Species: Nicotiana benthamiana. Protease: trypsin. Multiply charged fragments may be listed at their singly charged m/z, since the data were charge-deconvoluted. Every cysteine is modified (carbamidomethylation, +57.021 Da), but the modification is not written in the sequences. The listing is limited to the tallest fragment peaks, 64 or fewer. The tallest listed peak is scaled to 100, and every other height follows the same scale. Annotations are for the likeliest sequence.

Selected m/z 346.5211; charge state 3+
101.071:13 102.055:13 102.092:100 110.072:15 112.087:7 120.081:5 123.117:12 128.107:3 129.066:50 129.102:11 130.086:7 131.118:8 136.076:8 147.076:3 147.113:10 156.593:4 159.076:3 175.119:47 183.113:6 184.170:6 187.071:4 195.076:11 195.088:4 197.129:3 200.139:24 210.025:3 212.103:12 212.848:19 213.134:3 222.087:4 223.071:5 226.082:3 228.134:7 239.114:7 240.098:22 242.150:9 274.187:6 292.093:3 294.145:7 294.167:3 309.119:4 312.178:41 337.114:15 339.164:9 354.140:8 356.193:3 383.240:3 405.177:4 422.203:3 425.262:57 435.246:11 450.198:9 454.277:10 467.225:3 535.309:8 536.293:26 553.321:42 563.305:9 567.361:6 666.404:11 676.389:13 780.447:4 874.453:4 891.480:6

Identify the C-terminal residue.
Arginine [R].

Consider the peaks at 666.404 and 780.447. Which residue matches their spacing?
The match is asparagine (N): gap 114.043, residue mass 114.043.

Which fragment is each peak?
- 175.119: y1
- 312.178: y2
- 156.593: y2++
- 425.262: y3
- 213.134: y3++
- 553.321: y4
- 666.404: y5
- 780.447: y6
- 294.167: y2-H2O
- 535.309: y4-H2O
- 536.293: y4-NH3
- 891.480: y7-NH3
- 240.098: b2-H2O
- 354.140: b3-H2O
- 467.225: b4-H2O
- 102.055: a1
- 356.193: int(QNL)
- 101.071: Imm-Q
- 110.072: Imm-H
- 112.087: Imm-R-NH3

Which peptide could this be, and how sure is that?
{"EQNLQLHR": "99%"}

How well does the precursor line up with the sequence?
Compared with the calculated m/z (346.5211), the error amounts to +0.1 ppm.

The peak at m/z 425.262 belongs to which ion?
The ion observed at m/z 425.262 is y3. It represents the last 3 residues (LHR), charge 1+.

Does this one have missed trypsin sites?
None were missed.

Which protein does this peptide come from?
Zinc finger protein JACKDAW-like (LOC104234430, A0A1U7X614, Nicotiana sylvestris), residues 87 to 94 (other genes whose proteins hold it: 7).